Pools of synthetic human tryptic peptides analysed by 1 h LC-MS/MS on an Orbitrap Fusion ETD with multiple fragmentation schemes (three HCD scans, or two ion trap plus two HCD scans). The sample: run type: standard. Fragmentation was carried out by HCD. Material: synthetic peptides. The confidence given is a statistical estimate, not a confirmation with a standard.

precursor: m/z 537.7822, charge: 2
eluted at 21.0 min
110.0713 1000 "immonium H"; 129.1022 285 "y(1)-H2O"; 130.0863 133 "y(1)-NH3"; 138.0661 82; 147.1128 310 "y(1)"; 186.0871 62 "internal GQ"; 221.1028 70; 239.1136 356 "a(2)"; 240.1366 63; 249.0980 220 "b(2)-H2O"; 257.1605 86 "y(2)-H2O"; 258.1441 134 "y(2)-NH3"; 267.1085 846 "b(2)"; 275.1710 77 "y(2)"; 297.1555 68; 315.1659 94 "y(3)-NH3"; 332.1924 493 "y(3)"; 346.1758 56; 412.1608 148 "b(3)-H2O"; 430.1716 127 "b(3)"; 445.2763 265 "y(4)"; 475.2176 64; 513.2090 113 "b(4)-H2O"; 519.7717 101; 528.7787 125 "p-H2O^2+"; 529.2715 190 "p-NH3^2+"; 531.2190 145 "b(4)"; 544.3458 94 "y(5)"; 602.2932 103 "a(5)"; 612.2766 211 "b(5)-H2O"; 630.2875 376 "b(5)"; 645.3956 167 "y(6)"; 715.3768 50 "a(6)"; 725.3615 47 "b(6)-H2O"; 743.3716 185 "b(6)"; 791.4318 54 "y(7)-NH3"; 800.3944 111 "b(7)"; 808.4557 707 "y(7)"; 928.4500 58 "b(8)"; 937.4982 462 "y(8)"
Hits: {"HEYTVIGQK": 0.99}
PTMs: none | Molecular formula: C48H75N13O15 | Precursor mass error: -0.7 ppm | Stretches of unproven order: none